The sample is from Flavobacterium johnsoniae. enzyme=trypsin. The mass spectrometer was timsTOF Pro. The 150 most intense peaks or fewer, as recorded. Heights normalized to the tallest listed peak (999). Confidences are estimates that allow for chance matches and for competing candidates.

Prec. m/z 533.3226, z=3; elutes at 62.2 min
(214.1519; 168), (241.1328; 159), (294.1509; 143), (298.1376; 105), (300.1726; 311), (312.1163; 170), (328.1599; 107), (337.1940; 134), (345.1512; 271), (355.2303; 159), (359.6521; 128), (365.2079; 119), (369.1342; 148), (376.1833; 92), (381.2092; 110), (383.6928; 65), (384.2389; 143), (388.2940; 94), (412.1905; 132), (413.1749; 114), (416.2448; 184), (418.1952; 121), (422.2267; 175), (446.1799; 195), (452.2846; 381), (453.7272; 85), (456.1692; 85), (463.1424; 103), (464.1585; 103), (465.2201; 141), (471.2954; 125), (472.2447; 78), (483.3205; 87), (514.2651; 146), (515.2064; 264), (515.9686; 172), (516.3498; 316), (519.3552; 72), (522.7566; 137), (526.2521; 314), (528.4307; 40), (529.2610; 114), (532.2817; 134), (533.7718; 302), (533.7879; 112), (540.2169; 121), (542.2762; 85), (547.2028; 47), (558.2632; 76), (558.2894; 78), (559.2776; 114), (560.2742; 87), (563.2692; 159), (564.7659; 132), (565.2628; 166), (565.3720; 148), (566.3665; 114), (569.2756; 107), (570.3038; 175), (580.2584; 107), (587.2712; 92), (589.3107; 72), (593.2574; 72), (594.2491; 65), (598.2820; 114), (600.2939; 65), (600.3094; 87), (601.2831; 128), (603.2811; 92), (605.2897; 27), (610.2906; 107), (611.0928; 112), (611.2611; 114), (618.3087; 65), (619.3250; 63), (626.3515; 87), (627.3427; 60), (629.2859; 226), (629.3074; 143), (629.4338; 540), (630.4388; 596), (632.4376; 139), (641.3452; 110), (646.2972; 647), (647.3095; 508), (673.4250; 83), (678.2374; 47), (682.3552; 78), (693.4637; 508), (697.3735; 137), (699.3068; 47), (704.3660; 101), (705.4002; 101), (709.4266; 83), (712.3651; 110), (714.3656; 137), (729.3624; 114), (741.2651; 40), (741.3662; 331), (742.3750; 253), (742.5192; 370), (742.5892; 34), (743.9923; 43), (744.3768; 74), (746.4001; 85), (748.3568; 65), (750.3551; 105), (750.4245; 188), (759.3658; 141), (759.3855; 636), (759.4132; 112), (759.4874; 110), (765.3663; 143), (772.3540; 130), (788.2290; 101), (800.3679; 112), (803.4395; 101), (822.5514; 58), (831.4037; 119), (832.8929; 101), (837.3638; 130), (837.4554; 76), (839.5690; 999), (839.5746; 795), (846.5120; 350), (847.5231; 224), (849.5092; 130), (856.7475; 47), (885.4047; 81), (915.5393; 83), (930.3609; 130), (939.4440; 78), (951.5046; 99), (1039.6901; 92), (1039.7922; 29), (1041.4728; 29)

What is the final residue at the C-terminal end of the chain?
Lysine, symbol K.

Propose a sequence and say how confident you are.
SKDDISIPIIQLKK
Match probability: 0.99

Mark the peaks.
839.5690: y7; 646.2972: b6; 759.3855: b7; 629.4338: y5; 693.4637: internal PIIQLK; 452.2846: internal PIIQ; 742.5192: y6; 741.3662: b7-H2O; 516.3498: y4; 742.3750: b7-H2O 13C; 629.2859: b6-NH3; 446.1799: b4; 565.3720: internal PIIQL; 418.1952: a4; 559.2776: b5; 951.5046: b9-H2O; 388.2940: y3; 1039.6901: y9; 618.3087: a6; 822.5514: y7-NH3

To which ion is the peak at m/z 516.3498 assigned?
The peak at m/z 516.3498 is y4: the last 4 residues (QLKK), charge 1+.

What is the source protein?
Lipoprotein (SAMN05444388_102252, A0A1M5IVJ0), residues 61 to 74.

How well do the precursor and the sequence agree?
The calculated m/z equals 533.3223; accordingly, the error equals +0.6 ppm.